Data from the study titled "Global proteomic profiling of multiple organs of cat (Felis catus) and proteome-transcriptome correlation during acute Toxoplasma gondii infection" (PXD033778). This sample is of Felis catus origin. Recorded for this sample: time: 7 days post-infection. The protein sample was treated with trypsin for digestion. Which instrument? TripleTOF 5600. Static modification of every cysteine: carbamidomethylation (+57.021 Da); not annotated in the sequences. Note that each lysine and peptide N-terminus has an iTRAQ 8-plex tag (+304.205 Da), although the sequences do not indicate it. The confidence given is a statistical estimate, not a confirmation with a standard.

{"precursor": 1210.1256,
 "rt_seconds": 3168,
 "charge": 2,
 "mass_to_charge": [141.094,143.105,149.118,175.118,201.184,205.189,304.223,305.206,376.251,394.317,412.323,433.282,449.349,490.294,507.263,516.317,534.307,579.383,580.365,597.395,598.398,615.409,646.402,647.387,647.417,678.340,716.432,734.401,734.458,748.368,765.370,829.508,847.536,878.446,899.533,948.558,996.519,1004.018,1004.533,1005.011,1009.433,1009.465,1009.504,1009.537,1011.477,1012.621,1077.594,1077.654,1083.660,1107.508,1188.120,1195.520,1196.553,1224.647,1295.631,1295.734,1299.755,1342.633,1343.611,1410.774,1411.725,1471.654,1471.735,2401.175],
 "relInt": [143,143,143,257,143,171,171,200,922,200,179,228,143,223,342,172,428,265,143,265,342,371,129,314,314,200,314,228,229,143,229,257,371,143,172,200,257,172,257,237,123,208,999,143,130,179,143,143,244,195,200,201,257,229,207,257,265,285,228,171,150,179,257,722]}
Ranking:
  AGTLSITEFADMLSGNAGGFR [near certain]
Modifications: only the fixed ones; Molecular formula: C98[13C]7H167N28[15N]O34S; Precursor mass error: +8.7 ppm; Cleavages seen: 11 of 20; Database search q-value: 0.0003; Precursor neutral mass: 2418.237 Da
Assigned peaks: y1 = 175.118, y5 = 507.263, y7 = 678.340, y8 = 765.370, y9 = 878.446, y10 = 1009.504, y13 = 1342.633, y14 = 1471.654, b1 = 376.251, b6 = 847.536, b7 = 948.558, b8 = 1077.594, b10 = 1295.734, y11-NH3 = 1107.508, b3-H2O = 516.317, b5-H2O = 716.432, b6-H2O = 829.508